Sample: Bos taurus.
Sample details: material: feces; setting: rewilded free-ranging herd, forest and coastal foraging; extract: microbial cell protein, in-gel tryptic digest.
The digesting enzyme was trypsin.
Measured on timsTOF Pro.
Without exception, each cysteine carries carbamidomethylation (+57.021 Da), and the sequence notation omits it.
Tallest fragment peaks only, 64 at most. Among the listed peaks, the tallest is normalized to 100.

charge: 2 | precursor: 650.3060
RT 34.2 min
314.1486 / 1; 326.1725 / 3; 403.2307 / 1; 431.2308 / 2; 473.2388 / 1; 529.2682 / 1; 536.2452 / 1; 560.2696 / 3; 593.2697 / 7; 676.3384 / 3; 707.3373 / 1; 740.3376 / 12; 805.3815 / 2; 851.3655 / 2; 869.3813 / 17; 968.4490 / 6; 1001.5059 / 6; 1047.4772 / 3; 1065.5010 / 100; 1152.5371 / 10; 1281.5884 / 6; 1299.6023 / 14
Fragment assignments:
mz,ion
314.1486,b3-H2O
326.1725,int(PVE)
403.2307,a4
431.2308,b4
473.2388,int(PVEF)
529.2682,y5-CH4SO
536.2452,y4
560.2696,b5
593.2697,y5
676.3384,y6-CH4SO
707.3373,b6
740.3376,y6
805.3815,y7-CH4SO
851.3655,y7-H2O
869.3813,y7
968.4490,y8
1001.5059,y9-CH4SO
1065.5010,y9
1152.5371,y10
1299.6023,precursor
Call: FSPVEFGNM(ox)QK (confidence 99%)
PTMs: oxidation on M9 | Calculated monoisotopic mass: 1298.5965 Da | Mass error: +0.7 ppm | Share of listed intensity explained: 95% | Cleavages seen: 7 of 10 | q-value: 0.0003 | Neutral mass: 1298.597 Da